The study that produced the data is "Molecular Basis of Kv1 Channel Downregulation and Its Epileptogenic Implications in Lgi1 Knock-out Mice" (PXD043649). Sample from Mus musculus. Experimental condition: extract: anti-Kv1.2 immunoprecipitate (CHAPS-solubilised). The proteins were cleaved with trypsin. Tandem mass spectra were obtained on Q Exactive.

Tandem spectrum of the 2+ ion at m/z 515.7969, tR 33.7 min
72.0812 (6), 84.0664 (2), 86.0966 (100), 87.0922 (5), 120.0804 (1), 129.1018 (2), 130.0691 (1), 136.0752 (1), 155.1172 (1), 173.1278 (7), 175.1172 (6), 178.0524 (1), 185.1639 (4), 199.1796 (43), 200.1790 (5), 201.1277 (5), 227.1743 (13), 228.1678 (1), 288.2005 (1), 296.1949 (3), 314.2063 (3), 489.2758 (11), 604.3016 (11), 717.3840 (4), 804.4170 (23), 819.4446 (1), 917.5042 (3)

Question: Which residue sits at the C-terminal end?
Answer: Arginine (R)

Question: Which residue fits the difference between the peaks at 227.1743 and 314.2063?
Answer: The spacing comes out at 87.0320. That corresponds to serine (S), residue mass 87.0320.

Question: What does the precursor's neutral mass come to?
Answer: 1029.579 Da, the result of (m/z minus 1.00728) times 2.

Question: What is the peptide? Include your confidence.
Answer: ILSIDSNLR
Est. probability: 99%

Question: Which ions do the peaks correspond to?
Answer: {"86.0966": "Imm-L/I", "175.1172": "y1", "199.1796": "a2", "227.1743": "b2", "288.2005": "y2", "296.1949": "b3-H2O", "314.2063": "b3", "489.2758": "y4", "604.3016": "y5", "717.3840": "y6", "804.4170": "y7", "917.5042": "y8"}

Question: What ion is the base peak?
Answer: m/z 86.0966 represents Imm-L/I, namely the immonium ion of leucine or isoleucine.

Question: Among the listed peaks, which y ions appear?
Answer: y1, y2, y4, y5, y6, y7 and y8.

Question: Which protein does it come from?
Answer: EPM2A-interacting protein 1 (Epm2aip1, Q8VEH5), residues 155 to 163.

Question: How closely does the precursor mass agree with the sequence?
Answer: Error -2.5 ppm vs. calculated m/z 515.7982.